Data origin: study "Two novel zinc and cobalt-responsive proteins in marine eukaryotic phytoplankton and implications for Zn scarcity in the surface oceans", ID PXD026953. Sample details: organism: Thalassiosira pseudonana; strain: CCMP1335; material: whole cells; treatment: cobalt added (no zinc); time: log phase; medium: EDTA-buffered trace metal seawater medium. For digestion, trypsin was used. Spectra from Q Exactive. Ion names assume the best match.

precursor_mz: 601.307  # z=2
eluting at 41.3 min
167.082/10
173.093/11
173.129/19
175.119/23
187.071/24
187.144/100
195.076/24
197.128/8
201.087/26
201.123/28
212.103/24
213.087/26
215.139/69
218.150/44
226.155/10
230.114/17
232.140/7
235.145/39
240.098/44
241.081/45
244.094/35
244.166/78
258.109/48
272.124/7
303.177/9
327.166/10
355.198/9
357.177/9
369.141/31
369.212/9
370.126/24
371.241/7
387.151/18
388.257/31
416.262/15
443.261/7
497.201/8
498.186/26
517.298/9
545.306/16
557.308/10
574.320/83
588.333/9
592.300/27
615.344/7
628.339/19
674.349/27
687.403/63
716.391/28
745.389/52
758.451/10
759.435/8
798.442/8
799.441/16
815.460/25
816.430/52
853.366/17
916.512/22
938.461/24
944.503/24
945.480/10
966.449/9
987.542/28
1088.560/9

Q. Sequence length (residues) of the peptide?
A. Residue count: 11.

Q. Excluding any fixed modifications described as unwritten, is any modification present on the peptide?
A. No, nothing to report.

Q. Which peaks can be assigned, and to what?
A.
m/z 218.150: y2
m/z 388.257: y4
m/z 517.298: y5
m/z 574.320: y6
m/z 687.403: y7
m/z 815.460: y8
m/z 944.503: y9
m/z 258.109: b2
m/z 387.151: b3
m/z 201.123: y2-NH3
m/z 798.442: y8-NH3
m/z 240.098: b2-H2O
m/z 241.081: b2-NH3
m/z 369.141: b3-H2O
m/z 370.126: b3-NH3
m/z 497.201: b4-H2O
m/z 498.186: b4-NH3
m/z 853.366: b8-H2O
m/z 966.449: b9-H2O
m/z 230.114: a2
m/z 592.300: prec-H2O++
m/z 244.094: internal-GEG
m/z 357.177: internal-LGEG

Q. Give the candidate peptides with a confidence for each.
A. QEEQLGEGIAK (confidence 0.99)

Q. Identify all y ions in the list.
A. y2, y4, y5, y6, y7, y8 and y9.

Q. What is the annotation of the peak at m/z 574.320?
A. What appears at m/z 574.320 is y6, namely the last 6 residues (GEGIAK), charge 1+.